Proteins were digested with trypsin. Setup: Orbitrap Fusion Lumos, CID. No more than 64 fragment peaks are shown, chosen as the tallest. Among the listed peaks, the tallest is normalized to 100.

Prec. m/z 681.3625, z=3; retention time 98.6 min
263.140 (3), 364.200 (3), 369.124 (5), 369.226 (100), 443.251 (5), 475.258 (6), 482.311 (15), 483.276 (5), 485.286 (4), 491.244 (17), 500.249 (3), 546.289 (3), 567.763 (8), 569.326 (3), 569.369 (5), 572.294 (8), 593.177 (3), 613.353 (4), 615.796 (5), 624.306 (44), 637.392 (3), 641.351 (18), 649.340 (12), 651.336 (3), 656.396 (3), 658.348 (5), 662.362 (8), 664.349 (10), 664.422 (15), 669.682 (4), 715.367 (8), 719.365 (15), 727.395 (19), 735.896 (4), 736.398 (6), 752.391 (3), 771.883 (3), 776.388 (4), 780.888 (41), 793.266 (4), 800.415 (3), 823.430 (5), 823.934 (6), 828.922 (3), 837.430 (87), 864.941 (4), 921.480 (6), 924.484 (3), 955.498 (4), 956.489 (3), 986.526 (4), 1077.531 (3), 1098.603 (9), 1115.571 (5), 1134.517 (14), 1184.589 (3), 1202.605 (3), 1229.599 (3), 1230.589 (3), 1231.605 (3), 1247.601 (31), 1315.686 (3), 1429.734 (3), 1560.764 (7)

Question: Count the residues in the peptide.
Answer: Residues: 18.

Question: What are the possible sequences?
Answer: SLLEEFGPIESINMIPPR, probability 99%

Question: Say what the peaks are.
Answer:
* 369.23 = y3
* 727.40 = y6
* 719.37 = b6
* 482.31 = y4
* 662.36 = y12++
* 572.29 = b5
* 1560.76 = b14
* 921.48 = y16++
* 736.40 = y13++ iso1
* 443.25 = b4
* 1115.57 = b10
* 986.53 = b9
* 776.39 = b7
* 735.90 = y13++
* 613.35 = y5
* 864.94 = y15++
* 1184.59 = b11-H2O
* 1429.73 = b13
* 364.20 = y6++
* 1202.61 = b11
* 1315.69 = b12
* 800.42 = y14++